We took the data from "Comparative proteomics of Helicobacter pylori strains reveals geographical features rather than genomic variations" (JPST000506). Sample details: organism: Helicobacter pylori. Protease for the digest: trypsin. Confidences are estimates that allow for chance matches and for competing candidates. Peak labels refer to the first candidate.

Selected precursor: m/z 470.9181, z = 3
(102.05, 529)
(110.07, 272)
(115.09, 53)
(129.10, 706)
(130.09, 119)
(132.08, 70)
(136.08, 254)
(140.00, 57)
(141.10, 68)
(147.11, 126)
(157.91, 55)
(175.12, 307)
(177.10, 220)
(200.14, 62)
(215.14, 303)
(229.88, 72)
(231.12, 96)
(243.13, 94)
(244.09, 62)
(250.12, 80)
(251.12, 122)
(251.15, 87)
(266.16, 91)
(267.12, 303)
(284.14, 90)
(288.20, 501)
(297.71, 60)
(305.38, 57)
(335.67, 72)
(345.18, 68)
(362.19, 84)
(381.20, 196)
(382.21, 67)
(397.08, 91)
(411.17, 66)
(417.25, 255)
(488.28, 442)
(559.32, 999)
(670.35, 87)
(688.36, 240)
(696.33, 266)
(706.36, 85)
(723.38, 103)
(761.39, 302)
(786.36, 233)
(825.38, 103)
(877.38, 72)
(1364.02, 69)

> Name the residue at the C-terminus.
That is arginine (R).

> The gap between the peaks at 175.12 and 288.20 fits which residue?
A difference of 113.08 is observed; it matches leucine or isoleucine (L/I), residue mass 113.08.

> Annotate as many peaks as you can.
y1+ +R 175.12
y2+ +I 288.20
y3+ +E 417.25
y4+ +A 488.28
y5+ +A 559.32
y6+ +E 688.36
b2+ +KH 266.16
b6+ 723.38
b6++ 362.19
y6-H2O+ 670.35
b6-NH3+ 706.36
imm E 102.05
imm H 110.07

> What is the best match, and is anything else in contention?
KHLTNEEAAEIR (99%)

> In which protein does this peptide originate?
Catalase (BB451_06215, A0AB73QM94, Helicobacter pylori), residues 224 to 235; number of other genes with the same peptide: 20.